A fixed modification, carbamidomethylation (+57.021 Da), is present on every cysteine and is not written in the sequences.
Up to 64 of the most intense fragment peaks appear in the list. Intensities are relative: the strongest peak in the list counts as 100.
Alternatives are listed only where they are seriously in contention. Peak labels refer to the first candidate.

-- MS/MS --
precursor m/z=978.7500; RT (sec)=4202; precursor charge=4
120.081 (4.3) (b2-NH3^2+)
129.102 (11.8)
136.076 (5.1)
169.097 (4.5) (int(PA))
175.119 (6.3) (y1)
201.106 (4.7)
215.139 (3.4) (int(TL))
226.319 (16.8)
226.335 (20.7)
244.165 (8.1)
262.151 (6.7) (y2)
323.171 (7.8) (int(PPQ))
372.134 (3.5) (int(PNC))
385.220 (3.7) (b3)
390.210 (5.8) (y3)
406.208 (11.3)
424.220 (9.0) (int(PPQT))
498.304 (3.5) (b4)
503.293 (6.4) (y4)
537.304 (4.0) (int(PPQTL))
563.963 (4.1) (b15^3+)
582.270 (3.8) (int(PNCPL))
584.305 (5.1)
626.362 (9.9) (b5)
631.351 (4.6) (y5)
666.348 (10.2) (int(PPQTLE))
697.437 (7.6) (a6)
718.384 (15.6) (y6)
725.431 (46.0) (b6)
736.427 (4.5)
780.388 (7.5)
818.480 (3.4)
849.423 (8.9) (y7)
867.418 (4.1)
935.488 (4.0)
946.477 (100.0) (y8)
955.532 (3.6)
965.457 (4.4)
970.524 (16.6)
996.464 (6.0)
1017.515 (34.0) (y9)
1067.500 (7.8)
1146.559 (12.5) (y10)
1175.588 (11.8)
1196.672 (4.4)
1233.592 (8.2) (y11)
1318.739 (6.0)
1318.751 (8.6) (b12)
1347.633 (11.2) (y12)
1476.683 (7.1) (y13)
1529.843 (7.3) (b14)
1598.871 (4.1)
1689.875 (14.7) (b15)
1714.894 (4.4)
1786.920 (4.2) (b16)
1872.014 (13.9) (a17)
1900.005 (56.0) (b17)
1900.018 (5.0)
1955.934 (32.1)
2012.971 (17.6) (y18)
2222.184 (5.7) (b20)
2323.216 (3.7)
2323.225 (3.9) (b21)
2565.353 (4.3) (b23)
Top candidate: RVEIQVPKPAEAPNCPLPPQTLENSEAPMSQLQSR, 99%
Calculated mass: 3910.9670 Da | Precursor mass error: +1.0 ppm | Bonds covered: 24 of 34 | Precursor neutral mass: 3910.971 Da | Stretches of unproven order: R1-E3, P7-A12, P13-N14, P18-Q20

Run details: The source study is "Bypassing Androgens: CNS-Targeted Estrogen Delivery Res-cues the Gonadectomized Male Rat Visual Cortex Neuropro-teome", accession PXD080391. The material is from Rattus norvegicus. Protease for the digest: trypsin. For these measurements the instrument was Orbitrap Exploris 480.